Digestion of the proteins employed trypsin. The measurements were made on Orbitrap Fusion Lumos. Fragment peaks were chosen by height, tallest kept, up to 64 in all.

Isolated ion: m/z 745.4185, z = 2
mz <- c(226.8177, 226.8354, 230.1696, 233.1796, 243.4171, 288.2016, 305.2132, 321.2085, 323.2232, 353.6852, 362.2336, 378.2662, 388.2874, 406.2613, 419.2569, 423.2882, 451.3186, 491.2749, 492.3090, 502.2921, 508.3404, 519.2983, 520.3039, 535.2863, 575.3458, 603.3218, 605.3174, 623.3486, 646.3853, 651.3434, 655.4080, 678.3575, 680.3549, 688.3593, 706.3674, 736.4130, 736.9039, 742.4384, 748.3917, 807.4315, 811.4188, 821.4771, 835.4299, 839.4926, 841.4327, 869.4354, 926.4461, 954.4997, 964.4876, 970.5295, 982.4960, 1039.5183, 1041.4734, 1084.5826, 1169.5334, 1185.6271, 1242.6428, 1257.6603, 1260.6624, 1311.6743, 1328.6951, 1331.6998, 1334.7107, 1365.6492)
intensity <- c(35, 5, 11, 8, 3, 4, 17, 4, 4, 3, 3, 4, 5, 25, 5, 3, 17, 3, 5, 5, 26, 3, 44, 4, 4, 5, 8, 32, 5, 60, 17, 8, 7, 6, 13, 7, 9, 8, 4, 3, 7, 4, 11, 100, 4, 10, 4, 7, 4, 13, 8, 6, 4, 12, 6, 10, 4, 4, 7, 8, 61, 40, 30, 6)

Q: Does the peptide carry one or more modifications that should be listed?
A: The answer is yes: a TMTpro tag on the N-terminus and a TMTpro tag on K8.

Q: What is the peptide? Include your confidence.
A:
1. (tmtpro)-TNMPSFGK(tmtpro)	99%

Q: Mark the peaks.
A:
y1 451.3186
y2 508.3404
y3 655.4080
y4 742.4384
y5 839.4926
y6 970.5295
y7 1084.5826
b1 406.2613
b2 520.3039
b3 651.3434
b4 748.3917
b5 835.4299
b6 982.4960
b7 1039.5183
y5-18 821.4771
b2-18 502.2921
b6-18 964.4876
a1 378.2662
a2 492.3090
a3 623.3486
a5 807.4315
a6 954.4997
parent-18^2+ 736.4130
parent-17^2+ 736.9039
cleaved tag 305.2132

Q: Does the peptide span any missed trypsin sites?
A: Missed cleavages: none.